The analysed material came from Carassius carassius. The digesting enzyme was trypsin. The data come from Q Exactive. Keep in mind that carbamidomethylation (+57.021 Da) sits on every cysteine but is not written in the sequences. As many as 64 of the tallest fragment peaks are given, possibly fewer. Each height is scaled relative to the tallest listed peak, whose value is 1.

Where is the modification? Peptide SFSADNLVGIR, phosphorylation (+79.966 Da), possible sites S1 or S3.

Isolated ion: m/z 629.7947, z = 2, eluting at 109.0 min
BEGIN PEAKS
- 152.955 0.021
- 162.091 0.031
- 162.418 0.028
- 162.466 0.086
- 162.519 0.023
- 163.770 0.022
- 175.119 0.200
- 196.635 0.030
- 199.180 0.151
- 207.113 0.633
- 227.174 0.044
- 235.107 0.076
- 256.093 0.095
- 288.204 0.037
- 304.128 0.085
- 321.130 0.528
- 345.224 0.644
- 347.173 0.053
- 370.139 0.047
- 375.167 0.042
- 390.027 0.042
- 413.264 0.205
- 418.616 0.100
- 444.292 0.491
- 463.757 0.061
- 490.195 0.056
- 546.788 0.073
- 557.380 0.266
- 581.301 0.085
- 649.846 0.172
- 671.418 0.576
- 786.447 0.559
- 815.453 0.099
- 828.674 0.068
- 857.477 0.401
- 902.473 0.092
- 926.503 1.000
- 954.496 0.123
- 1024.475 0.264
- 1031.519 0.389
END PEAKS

S3 carries the modification: SFS(ph)ADNLVGIR. The evidence from b2 at 235.107 and y9 at 1024.475 fits S3 and not S1.

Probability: 0.99
Interpreted peaks: {"y1": 175.119, "a2": 207.113, "b2": 235.107, "y2": 288.204, "b3-98": 304.128, "y3": 345.224, "b4-98": 375.167, "y4": 444.292, "y9-98(2+)": 463.757, "b5-98": 490.195, "y5": 557.380, "y6": 671.418, "y7": 786.447, "y8": 857.477, "y9-98": 926.503, "y9": 1024.475}